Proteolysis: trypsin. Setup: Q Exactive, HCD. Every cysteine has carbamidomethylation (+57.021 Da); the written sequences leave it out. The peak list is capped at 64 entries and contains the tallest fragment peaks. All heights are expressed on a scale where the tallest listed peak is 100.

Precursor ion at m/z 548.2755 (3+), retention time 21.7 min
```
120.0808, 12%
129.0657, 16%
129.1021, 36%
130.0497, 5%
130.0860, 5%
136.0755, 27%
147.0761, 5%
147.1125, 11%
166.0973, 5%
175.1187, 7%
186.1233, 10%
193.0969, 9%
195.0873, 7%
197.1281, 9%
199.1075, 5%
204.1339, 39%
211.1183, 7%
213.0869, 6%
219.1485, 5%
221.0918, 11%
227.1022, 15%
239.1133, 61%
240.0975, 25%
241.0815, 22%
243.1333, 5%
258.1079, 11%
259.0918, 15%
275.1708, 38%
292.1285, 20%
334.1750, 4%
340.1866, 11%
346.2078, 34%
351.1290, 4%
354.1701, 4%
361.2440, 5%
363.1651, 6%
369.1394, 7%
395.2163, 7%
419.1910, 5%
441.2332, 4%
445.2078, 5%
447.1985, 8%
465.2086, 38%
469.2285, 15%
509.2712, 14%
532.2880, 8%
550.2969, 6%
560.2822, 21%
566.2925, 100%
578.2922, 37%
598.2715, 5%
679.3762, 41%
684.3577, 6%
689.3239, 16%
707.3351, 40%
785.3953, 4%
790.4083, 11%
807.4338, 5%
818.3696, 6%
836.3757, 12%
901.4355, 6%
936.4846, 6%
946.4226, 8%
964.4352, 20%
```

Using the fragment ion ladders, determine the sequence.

For precursor m/z 548.2755 and charge 3+: neutral mass 1641.805 Da.

From a start of water plus a proton (19.018), the y ions read from the C-terminal end:
y1 147.1125: +128.0947 = K
y2 204.1339: +57.0214 = G
y3 275.1708: +71.0369 = A
y4 346.2078: +71.0370 = A
y5 509.2712: +163.0634 = Y
y6 566.2925: +57.0213 = G
y7 679.3762: +113.0837 = L/I
y8 807.4338: +128.0576 = Q
y9 936.4846: +129.0508 = E
What is left from the last y ion to MH+: 706.33 = residues left unassigned

In the b series, reading runs from the N-terminus and begins at a proton (1.007):
b2 239.1133: +238.1060 = a mass that would fit H + T
b4 465.2086: +226.0953 = a mass that would fit E + P
b5 578.2922: +113.0836 = L/I
b6 707.3351: +129.0429 = E
b7 836.3757: +129.0406 = E
b8 964.4352: +128.0595 = Q

These singly charged ions give only part of the sequence: [gap 238.1060][gap 226.0953]LEEQLGYAAGK. Leu and Ile weigh the same, so both are written L.

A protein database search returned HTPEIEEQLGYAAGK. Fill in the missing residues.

238.1060 = HT (calculated 238.107)
226.0953 = PE (calculated 226.095)
Total: 1641.800 Da calculated, 1641.805 Da from the precursor.

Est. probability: 99%
Peaks accounted for:
129.0657: int. AG
129.1021: y1-H2O
130.0860: y1-NH3
136.0755: immonium Y
147.1125: y1
186.1233: y2-H2O
193.0969: int. GY-CO
199.1075: int. TP
204.1339: y2
211.1183: a2
221.0918: int. GY
227.1022: int. PE
239.1133: b2
240.0975: int. EQ-H2O
241.0815: int. EE-H2O
243.1333: int. EI
258.1079: int. EQ
259.0918: int. EE
275.1708: y3
292.1285: int. GYA
334.1750: int. LGY
340.1866: int. PEI
346.2078: y4
354.1701: b6^2+
363.1651: int. GYAA
441.2332: int. TPEI
447.1985: b4-H2O
465.2086: b4
469.2285: int. PEIE
509.2712: y5
550.2969: a5
560.2822: b5-H2O
566.2925: y6
578.2922: b5
598.2715: int. PEIEE
679.3762: y7
689.3239: b6-H2O
707.3351: b6
790.4083: y8-NH3
807.4338: y8
818.3696: b7-H2O
836.3757: b7
936.4846: y9
946.4226: b8-H2O
964.4352: b8